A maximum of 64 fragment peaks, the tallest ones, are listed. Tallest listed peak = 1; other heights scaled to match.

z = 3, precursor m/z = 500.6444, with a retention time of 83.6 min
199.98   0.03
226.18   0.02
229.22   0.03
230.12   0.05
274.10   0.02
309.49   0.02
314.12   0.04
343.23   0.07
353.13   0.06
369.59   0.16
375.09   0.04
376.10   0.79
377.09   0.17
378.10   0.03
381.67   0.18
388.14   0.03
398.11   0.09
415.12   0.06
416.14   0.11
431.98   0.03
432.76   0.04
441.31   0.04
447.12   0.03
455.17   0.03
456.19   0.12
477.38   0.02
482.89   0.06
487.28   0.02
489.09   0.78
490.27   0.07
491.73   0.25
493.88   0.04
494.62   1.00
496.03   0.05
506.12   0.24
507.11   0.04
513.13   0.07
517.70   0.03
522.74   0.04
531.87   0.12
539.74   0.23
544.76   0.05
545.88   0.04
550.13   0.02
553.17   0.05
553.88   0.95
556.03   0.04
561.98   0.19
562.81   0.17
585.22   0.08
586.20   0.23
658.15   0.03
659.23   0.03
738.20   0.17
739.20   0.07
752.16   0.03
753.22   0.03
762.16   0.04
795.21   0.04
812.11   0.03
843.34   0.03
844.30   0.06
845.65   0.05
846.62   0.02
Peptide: [+229.1629]-ILGPQGN[+0.9840]TIK[+229.1629]
Probability correct: 75%
Observed mass: 1498.911 Da
Peak assignments: 553.88 [b9-H2O 2+] | 376.10 [y1] | 489.09 [y2] | 506.12 [b8 2+] | 381.67 [y5 2+] | 738.20 [b5] | 377.09 [y1 isotope] | 369.59 [b5 2+] | 456.19 [b2] | 398.11 [b6 2+] | 490.27 [y2 isotope] | 343.23 [b1] | 513.13 [b3] | 739.20 [b5 isotope] | 522.74 [y8 2+] | 795.21 [b6] | 762.16 [y5]

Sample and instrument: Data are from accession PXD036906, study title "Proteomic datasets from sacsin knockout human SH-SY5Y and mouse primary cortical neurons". Sample from Mus musculus. Digest: trypsin. The technique used to fragment the peptides was CID. Fragment m/z values are accurate only to about 0.5.